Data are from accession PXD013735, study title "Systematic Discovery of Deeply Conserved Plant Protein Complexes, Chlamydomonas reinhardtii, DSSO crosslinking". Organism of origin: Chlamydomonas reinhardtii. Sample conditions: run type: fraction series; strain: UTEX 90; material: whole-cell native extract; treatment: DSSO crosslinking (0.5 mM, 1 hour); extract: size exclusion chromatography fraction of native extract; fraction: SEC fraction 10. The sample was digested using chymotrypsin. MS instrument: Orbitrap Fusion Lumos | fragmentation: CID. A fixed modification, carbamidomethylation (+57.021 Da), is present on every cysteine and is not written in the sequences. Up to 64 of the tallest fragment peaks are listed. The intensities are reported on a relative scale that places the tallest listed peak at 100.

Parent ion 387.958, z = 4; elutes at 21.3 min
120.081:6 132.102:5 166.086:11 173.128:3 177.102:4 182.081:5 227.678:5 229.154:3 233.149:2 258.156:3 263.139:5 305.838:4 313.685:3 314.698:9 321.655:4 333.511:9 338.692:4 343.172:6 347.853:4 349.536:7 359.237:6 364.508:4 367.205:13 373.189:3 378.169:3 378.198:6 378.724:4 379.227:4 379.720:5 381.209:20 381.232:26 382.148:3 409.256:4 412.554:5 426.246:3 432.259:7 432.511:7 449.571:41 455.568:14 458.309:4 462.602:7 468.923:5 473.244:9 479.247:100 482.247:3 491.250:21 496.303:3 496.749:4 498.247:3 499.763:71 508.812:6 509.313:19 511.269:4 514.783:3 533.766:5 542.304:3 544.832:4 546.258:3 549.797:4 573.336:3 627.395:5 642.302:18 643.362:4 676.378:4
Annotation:
132.102	y1 +L
359.237	y3 +RA
458.309	y4 +V
549.797	y9++
412.554	y10+++ +H
455.568	y11+++ +E
479.247	y12+++ +A
546.258	b9++
364.508	b9+++
473.244	b12+++ +VRA
Best hit: LAEHEREPEVRAL
Assignment confidence: 99%
Mods: none | Calculated mass: 1547.8056 Da | Explained intensity: 26% | Cleavages seen: 7 of 12 | Organism: Chlamydomonas reinhardtii | Order not shown by the fragments: E5-E9, R11-A12